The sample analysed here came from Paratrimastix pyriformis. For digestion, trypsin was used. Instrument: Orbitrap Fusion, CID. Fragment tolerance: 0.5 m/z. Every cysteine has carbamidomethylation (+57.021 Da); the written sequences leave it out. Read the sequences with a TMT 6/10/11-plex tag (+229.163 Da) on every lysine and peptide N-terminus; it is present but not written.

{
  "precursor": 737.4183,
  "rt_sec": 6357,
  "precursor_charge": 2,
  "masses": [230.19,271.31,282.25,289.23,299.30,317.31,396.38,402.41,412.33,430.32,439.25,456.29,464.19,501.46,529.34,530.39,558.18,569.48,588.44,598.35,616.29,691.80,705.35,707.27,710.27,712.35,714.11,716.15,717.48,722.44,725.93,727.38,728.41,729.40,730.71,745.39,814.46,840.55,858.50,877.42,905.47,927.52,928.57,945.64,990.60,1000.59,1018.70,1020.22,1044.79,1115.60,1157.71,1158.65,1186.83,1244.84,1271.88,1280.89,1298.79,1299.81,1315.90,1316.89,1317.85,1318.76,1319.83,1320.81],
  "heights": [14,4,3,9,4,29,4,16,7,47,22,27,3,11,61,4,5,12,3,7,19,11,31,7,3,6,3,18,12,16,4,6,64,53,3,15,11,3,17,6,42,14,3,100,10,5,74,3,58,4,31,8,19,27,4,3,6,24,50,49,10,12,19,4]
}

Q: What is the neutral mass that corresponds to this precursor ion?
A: Multiplying (m/z − 1.00728) by 2 gives a neutral mass of 1472.822 Da.

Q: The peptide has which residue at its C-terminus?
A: It is arginine (R).

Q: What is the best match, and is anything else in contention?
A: SLVSECLPALR
Probability: 0.99

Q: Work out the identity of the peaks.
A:
945.64  y8
1018.70  b7
728.41  precursor-H2O²⁺
529.34  b3
1044.79  y9
430.32  b2
905.47  b6
1157.71  y10
317.31  b1
456.29  y4
1299.81  b10
439.25  y4-NH3
616.29  b4
1186.83  b9
858.50  y7
402.41  a2
745.39  b5
927.52  y8-H2O
717.48  a5
569.48  y5
501.46  a3
990.60  a7
289.23  a1
1158.65  y10 M+1
598.35  b4-H2O
412.33  b2-H2O
877.42  a6
727.38  b5-H2O
712.35  y6-NH3
1000.59  b7-H2O
1271.88  a10
271.31  y2-NH3
1115.60  b8
530.39  b3 M+1
588.44  a4
840.55  y7-H2O

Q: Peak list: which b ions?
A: b1, b2, b3, b4, b5, b6, b7, b8, b9 and b10.

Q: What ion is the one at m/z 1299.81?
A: m/z 1299.81 is due to b10, that is, the first 10 residues (SLVSECLPAL), charge 1+.